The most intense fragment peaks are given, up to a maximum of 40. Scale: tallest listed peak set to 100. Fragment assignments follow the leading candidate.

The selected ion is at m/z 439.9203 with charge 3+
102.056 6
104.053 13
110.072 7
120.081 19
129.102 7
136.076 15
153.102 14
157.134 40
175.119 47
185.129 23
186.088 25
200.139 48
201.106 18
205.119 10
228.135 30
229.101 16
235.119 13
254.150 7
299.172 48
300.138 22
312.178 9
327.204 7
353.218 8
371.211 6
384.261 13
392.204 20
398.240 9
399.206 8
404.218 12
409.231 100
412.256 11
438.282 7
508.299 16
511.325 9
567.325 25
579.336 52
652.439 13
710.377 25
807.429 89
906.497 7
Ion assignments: 409.231 y3, 807.429 y7, 579.336 y5, 200.139 int(NI-CO), 299.172 b3, 175.119 y1, 157.134 a2, 228.135 int(NI), 710.377 y6, 186.088 int(AN), 185.129 b2, 300.138 int(PMA), 392.204 y3-NH3, 201.106 int(PM-CO), 229.101 int(PM), 508.299 y4, 104.053 imm(M), 235.119 int(PH), 384.261 a4, 404.218 y7++, 412.256 b4, 205.119 y3++, 511.325 b5, 312.178 y2, 398.240 int(ANIV), 399.206 int(VPMA), 327.204 int(NIV), 906.497 y8, 110.072 imm(H)
Possible identities:
#1 LANIVPMAVPHR (prob. 99%)
Modifications: none; Calculated mass: 1316.7387 Da; Precursor mass error: +0.3 ppm; Bonds covered: 10 of 11; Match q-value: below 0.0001

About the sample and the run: Organism: Dicentrarchus labrax. Digestion enzyme: trypsin. Acquired on Q Exactive.